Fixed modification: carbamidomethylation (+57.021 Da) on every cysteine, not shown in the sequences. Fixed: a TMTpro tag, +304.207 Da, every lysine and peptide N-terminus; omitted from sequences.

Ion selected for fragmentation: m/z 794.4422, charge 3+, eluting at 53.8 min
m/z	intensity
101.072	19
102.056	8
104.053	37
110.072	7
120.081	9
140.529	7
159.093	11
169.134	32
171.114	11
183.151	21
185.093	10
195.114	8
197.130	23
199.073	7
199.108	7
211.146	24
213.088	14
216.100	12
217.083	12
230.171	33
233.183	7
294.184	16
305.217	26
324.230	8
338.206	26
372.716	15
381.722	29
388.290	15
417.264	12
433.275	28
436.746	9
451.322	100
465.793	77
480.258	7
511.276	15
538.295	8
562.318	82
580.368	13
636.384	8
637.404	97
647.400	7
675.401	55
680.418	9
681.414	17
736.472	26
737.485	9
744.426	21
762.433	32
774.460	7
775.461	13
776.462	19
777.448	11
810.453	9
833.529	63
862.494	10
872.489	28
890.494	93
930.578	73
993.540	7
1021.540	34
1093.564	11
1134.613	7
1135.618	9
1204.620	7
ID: QELSQMLSETPPVWK
Reliability: 0.99
Other possibilities: none
Modified residues: only the fixed ones | Chemical formula: C95[13C]14H175N21[15N]4O31S | Calculated mass: 2380.2958 Da | Mass error: +3.8 ppm | Bonds covered: 12 of 14 | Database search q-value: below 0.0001 | Precursor neutral mass: 2380.305 Da | Stretches of unproven order: S8-T10
What each peak is:
- y1 +K, 451.322
- y2 +W, 637.404
- y3 +V, 736.472
- y4 +P, 833.529
- y4++, 417.264
- y5 +P, 930.578
- y5++, 465.793
- y11++, 810.453
- b1 +Q, 433.275
- b2 +E, 562.318
- b3 +L, 675.401
- b4 +S, 762.433
- b5 +Q, 890.494
- b6 +M, 1021.540
- b7 +L, 1134.613
- b4-H2O, 744.426
- b5-H2O, 872.489
- b8-NH3, 1204.620
- a3, 647.400
- a5, 862.494
- a6, 993.540
- internal PV-CO, 169.134
- internal TP-CO, 171.114
- internal PP, 195.114
- internal PV, 197.130
- internal SE-H2O, 199.073
- internal TP, 199.108
- internal SQ, 216.100
- internal SE, 217.083
- internal PPV, 294.184
- immonium Q, 101.072
- immonium E, 102.056
- immonium M, 104.053
- immonium W, 159.093
- cleaved tag, 305.217
- b7 isotope, 1135.618

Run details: Sample origin: Mus musculus. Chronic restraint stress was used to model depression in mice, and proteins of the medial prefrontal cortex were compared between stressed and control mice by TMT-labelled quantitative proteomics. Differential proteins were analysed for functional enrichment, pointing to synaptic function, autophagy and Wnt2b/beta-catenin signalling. Recorded for this sample: material: medial prefrontal cortex. Proteins were cut into peptides with trypsin. Acquired on Orbitrap Fusion Lumos.